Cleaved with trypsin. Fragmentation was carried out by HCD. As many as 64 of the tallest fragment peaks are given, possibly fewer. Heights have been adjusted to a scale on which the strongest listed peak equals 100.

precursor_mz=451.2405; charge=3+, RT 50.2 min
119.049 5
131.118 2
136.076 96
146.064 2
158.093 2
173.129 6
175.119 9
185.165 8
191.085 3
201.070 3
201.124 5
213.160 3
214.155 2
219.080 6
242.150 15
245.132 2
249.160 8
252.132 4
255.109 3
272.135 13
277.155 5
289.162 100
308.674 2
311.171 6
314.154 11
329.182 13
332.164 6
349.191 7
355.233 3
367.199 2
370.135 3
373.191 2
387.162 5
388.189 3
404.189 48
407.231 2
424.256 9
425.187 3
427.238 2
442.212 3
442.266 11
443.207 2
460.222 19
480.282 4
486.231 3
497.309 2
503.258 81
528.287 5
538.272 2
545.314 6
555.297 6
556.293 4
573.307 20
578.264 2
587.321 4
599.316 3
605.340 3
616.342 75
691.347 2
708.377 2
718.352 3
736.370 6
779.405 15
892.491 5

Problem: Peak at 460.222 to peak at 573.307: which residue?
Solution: The observed gap, 113.085, agrees with the residue mass of leucine or isoleucine (L/I), 113.084.

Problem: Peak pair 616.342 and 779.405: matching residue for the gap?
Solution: The spacing of 163.063 matches tyrosine (Y), whose residue mass is 163.063.

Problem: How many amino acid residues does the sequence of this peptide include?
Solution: 11 residues.

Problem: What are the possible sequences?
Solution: MSLQLYLVDNR
Estimated probability: 99%
Lower-ranked matches: n/a

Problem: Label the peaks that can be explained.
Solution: y1 at 175.119 | y2 at 289.162 | y3 at 404.189 | y4 at 503.258 | y4^2+ at 252.132 | y5 at 616.342 | y5^2+ at 308.674 | y6 at 779.405 | y7 at 892.491 | b2 at 219.080 | b3 at 332.164 | b4 at 460.222 | b5 at 573.307 | b6 at 736.370 | y1-NH3 at 158.093 | y2-NH3 at 272.135 | y3-NH3 at 387.162 | y4-NH3 at 486.231 | y5-NH3 at 599.316 | b2-H2O at 201.070 | b3-H2O at 314.154 | b4-H2O at 442.212 | b5-H2O at 555.297 | a2 at 191.085 | a5 at 545.314 | a6 at 708.377 | int. SL-CO at 173.129 | int. LV-CO at 185.165 | int. SL at 201.124 | int. LV at 213.160 | int. LQ-CO at 214.155 | int. LQ at 242.150 | int. LY-CO at 249.160 | int. LY at 277.155 | int. SLQ-H2O at 311.171 | int. SLQ at 329.182 | int. LQL at 355.233 | int. SLQL at 442.266 | imm. Y at 136.076

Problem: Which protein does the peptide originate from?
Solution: 5'-AMP-activated protein kinase catalytic subunit alpha-2 (PRKAA2, P54646), residues 453 to 463.

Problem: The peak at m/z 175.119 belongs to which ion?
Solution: The peak at m/z 175.119 is assigned to y1, which represents the last residue (R), charge 1+.